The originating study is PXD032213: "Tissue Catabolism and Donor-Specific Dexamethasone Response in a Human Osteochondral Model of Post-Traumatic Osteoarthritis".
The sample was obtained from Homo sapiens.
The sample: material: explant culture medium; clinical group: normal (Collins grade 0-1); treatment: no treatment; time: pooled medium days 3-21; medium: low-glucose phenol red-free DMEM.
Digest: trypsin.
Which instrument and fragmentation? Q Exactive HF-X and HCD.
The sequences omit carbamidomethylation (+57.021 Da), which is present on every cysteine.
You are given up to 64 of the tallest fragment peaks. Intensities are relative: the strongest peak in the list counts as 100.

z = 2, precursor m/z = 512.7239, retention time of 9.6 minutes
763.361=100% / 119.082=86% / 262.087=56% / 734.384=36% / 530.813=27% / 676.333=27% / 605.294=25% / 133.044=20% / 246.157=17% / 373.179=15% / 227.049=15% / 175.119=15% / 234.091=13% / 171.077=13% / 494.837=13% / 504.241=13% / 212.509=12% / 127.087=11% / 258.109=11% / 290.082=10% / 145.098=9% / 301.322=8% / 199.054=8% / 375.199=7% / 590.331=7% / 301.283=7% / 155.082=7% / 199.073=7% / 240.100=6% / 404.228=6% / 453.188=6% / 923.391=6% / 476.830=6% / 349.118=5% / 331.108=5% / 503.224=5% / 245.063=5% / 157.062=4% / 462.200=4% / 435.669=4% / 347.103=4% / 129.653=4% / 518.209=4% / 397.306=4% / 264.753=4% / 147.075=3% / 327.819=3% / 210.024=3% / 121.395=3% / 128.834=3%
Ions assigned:
- 175.119: y1
- 246.157: y2
- 375.199: y3
- 504.241: y4
- 605.294: y5
- 676.333: y6
- 763.361: y7
- 923.391: y8
- 462.200: y8^2
- 262.087: b2
- 349.118: b3
- 373.179: y7-H2O^2
- 331.108: b3-H2O
- 234.091: a2
- 133.044: imm(C(cam))
Hits: {"TCSATEEAR": "99%"}
Chemical formula: C38H65N13O18S; Mass error: +4.0 ppm; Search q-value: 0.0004; Protein: Matrilin-3 (MATN3, O15232); Protein's organism: Homo sapiens; Stretches of unproven order: none